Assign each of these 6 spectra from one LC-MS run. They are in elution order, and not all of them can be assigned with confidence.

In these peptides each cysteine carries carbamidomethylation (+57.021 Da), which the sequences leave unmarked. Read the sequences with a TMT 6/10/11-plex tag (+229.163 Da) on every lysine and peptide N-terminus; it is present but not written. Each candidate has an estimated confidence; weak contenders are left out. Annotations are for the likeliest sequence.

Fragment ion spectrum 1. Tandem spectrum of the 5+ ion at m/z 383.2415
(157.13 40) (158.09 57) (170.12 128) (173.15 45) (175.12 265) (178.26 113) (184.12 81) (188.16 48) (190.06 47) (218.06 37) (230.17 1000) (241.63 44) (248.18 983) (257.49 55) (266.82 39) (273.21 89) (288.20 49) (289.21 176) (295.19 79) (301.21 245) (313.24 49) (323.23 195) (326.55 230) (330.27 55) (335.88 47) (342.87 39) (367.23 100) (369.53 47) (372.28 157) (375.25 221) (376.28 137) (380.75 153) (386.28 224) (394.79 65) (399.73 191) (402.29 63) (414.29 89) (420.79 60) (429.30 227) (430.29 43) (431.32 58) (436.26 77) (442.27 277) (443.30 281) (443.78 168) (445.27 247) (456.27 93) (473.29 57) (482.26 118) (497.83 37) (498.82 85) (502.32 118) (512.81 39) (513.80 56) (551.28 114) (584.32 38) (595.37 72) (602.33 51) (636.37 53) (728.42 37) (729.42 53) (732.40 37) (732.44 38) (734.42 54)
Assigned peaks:
158.09 → y1-NH3
175.12 → y1
230.17 → tag ion
273.21 → a1
288.20 → y2
301.21 → b1
323.23 → y3++
342.87 → y6+++
380.75 → y4++
386.28 → b3++
414.29 → b2
436.26 → y5-H2O++
443.30 → b4++
445.27 → y5++
513.80 → y6++
584.32 → int. EDK-H2O
602.33 → int. EDK
Candidates, best first:
1. ALKNHEDKIR picked at isotope +1 99%
Calculated mass: 1910.1670 Da
Matched intensity: 38%

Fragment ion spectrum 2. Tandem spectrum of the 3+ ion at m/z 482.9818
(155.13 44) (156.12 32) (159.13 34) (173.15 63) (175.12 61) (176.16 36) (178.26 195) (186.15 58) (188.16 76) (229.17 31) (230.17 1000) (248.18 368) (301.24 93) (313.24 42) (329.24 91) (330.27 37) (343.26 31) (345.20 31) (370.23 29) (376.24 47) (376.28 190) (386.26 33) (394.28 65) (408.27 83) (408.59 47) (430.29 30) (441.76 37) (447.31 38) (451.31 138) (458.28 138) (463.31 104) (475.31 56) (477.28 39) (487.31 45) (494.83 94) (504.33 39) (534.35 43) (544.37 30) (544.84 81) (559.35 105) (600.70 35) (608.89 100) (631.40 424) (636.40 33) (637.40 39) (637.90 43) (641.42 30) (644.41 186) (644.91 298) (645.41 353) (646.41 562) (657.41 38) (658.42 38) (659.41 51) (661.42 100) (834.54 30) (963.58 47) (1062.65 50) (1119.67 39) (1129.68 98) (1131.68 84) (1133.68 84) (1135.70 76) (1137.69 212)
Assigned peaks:
230.17 → tag ion
301.24 → a1
329.24 → b1
376.28 → y1
408.27 → b3++
430.29 → a2
458.28 → b2
463.31 → y2
494.83 → y5++
534.35 → y3
559.35 → y6++
631.40 → y4
Candidates, best first:
1. VEKPASK picked at isotope +1 99%
Calculated mass: 1444.9222 Da
Matched intensity: 35%

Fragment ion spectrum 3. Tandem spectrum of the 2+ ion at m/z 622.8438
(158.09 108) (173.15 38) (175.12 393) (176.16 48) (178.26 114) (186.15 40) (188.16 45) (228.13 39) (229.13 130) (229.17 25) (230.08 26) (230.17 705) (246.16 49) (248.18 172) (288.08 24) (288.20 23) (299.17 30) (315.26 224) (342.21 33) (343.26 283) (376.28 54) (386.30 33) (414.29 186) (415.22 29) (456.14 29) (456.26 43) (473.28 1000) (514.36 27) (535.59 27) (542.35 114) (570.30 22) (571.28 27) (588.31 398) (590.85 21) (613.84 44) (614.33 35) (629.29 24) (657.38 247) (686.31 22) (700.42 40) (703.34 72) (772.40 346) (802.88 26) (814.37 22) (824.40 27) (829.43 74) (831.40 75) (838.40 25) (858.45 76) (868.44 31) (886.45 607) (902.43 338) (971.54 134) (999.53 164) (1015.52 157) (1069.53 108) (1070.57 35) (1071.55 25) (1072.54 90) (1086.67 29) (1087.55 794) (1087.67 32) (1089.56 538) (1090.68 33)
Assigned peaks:
158.09 → y1-NH3
175.12 → y1
228.13 → int. GGL
229.13 → y2-NH3
230.08 → int. N[+0.9840]GG
230.17 → tag ion
246.16 → y2
288.08 → int. DN[+0.9840]G
299.17 → int. GGLA
315.26 → a1
342.21 → y3-NH3
343.26 → b1
386.30 → a2
414.29 → b2
456.26 → y5-NH3
473.28 → y5
514.36 → a3
542.35 → b3
571.28 → y6-NH3
588.31 → y6
613.84 → p-H2O++
614.33 → p-NH3++
657.38 → b4
686.31 → y7-NH3
703.34 → y7
772.40 → b5
814.37 → y8-NH3
829.43 → b6
831.40 → y8
858.45 → a7
868.44 → b7-H2O
886.45 → b7
902.43 → y9
971.54 → a8
999.53 → b8
1070.57 → b9
Candidates, best first:
1. LAQDN[+0.9840]GGLAR 99%
Calculated mass: 1243.6724 Da
Error: +0.6 ppm
Matched intensity: 70%

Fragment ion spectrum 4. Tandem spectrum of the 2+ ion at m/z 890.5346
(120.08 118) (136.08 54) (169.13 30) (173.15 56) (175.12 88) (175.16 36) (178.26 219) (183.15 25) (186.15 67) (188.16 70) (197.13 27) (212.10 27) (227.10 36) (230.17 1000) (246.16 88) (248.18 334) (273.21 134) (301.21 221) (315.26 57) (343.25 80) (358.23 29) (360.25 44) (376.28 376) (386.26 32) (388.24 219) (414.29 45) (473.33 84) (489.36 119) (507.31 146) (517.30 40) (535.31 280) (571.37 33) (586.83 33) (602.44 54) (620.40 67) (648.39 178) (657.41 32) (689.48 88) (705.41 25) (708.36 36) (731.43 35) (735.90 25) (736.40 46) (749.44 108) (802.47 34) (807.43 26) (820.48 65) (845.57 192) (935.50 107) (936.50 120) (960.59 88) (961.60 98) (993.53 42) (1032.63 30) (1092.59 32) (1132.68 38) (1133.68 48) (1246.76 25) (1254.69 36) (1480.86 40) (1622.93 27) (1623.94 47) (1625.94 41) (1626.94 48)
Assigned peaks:
120.08 → immonium F
230.17 → tag ion
273.21 → a1
301.21 → b1
360.25 → a2
376.28 → y1
388.24 → b2
489.36 → y2
507.31 → a3
517.30 → b3-H2O
535.31 → b3
602.44 → y3
620.40 → a4
648.39 → b4
689.48 → y4
731.43 → b5-H2O
749.44 → b5
802.47 → b6-H2O
820.48 → b6
845.57 → y6
935.50 → b7
936.50 → b7 13C
960.59 → y7
961.60 → y7 13C
1132.68 → y9
1133.68 → y9 13C
Candidates, best first:
1. ASFITAN[+0.9840]GVSLLK 99%
Calculated mass: 1779.0548 Da
Error: -0.1 ppm
Matched intensity: 66%

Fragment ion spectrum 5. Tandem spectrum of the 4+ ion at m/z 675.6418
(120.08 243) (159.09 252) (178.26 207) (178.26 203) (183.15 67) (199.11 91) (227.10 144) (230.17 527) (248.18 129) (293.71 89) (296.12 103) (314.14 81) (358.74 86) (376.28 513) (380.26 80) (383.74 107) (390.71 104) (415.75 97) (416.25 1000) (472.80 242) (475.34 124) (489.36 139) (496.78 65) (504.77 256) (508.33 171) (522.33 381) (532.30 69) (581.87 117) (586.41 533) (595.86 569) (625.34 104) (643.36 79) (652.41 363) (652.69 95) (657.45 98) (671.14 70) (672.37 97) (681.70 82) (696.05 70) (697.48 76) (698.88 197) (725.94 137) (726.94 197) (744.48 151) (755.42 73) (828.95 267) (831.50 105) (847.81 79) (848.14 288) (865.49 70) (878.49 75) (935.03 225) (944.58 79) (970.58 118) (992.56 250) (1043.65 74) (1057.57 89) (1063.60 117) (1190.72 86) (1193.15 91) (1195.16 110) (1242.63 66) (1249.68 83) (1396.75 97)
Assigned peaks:
120.08 → immonium F
159.09 → immonium W
230.17 → tag ion
293.71 → y3++
358.74 → b2++
376.28 → y1
416.25 → b3++
472.80 → b4++
489.36 → y2
496.78 → y7++
522.33 → b5++
532.30 → y8++
586.41 → y3
595.86 → b6++
625.34 → y9++
652.41 → b7++
657.45 → y4
671.14 → p-H2O++++
698.88 → y10++
725.94 → b8++
744.48 → y5
755.42 → y11++
828.95 → y12++
831.50 → b3
878.49 → y13++
935.03 → y14++
944.58 → b4
992.56 → y7
1043.65 → b5
1057.57 → b14++
1063.60 → y8
1190.72 → b6
1249.68 → y9
1396.75 → y10
Candidates, best first:
1. KEDLVFIFWAPESAPLK, carrying a sodium ion in place of a proton (+21.982 Da) at an undetermined site 90%

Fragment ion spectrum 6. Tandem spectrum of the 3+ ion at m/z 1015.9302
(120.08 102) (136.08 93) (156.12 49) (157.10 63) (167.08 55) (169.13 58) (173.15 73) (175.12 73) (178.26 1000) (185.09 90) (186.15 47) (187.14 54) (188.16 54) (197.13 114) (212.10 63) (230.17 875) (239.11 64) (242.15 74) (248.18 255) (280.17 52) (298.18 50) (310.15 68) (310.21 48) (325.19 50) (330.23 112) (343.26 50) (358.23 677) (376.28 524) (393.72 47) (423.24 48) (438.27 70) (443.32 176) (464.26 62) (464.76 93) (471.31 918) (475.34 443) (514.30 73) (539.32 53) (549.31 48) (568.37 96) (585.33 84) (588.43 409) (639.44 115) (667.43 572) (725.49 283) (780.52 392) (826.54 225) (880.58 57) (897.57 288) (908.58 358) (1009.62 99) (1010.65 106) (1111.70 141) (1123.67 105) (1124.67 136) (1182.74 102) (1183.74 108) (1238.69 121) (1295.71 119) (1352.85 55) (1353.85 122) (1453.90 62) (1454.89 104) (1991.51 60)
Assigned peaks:
157.10 → int. PS-CO
167.08 → int. PS-H2O
169.13 → int. PV-CO
185.09 → int. PS
197.13 → int. PV
230.17 → tag ion
239.11 → int. TH
242.15 → int. LQ
280.17 → int. PSL-H2O
298.18 → int. PSL
310.15 → int. ATH
310.21 → int. IPV
330.23 → a1
358.23 → b1
376.28 → y1
423.24 → int. IATH
438.27 → int. PVLQ
443.32 → a2
471.31 → b2
475.34 → y2
539.32 → int. PVLQT
568.37 → b3
588.43 → y3
639.44 → a4
667.43 → b4
725.49 → y4
780.52 → b5
826.54 → y5
880.58 → a6
897.57 → y6
908.58 → b6
1009.62 → b7
1010.65 → y7
1111.70 → y8
1123.67 → b8
1124.67 → b8 13C
1182.74 → y9
1183.74 → y9 13C
1238.69 → b9
1295.71 → b10
1352.85 → y11
1453.90 → y12
1454.89 → y12 13C
Candidates, best first:
1. QIPVLQTNN[+0.9840]GPSLTGLATIATHLVK 80%
2. QIPVLQTN[+0.9840]NGPSLTGLATIATHLVK 10%

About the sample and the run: Organism of origin: Cricetulus griseus. Conditions of this sample: tmt channels: CHO-K1-IgG cells, CHL-YN-IgG cells, lung tissue (triplicates); fraction: 24. Protease for the digest: trypsin. Fragmentation was carried out by HCD, with Orbitrap Fusion Lumos as the instrument.